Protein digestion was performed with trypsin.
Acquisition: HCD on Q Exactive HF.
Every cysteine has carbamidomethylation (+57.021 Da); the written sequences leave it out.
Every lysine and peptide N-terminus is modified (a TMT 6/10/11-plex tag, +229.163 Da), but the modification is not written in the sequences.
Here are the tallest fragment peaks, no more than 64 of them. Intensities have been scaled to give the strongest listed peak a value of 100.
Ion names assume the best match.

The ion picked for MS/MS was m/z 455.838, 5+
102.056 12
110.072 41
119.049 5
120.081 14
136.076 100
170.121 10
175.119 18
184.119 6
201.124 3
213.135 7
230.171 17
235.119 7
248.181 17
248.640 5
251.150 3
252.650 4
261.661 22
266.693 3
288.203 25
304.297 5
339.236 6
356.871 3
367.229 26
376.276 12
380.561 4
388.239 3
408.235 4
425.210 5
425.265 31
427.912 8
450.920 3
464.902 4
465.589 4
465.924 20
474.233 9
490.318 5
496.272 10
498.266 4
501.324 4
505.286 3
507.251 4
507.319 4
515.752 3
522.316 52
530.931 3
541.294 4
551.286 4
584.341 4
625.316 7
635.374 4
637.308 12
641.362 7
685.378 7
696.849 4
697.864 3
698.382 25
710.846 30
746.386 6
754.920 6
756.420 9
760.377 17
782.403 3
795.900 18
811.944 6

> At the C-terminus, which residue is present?
Arginine, symbol R.

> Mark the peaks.
102.056 immonium E
110.072 immonium H
120.081 immonium F
136.076 immonium Y
175.119 y1
184.119 b1++
213.135 y3++
230.171 intact tag
235.119 int PH
248.640 b2++
251.150 int HL
261.661 y4++
288.203 y2
339.236 a1
367.229 b1
408.235 y3-NH3
425.210 b8+++
425.265 y3
474.233 b9+++
496.272 b2
505.286 y4-NH3
507.251 b10+++
515.752 b6-NH3++
522.316 y4
530.931 b11+++
625.316 b3
637.308 b8++
685.378 y5
710.846 b9++
756.420 y6
760.377 b10++
795.900 b11++

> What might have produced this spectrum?
HEEHERPEFVAYPHLR [99%]

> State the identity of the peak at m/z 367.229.
The peak at m/z 367.229 is b1: the first residue (H), charge 1+.

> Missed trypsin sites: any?
No, none.

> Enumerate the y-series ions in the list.
y1, y2, y3, y4, y5 and y6.

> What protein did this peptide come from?
Cytochrome c oxidase subunit 6A1, mitochondrial (Cox6a1, P10818), residues 65 to 80.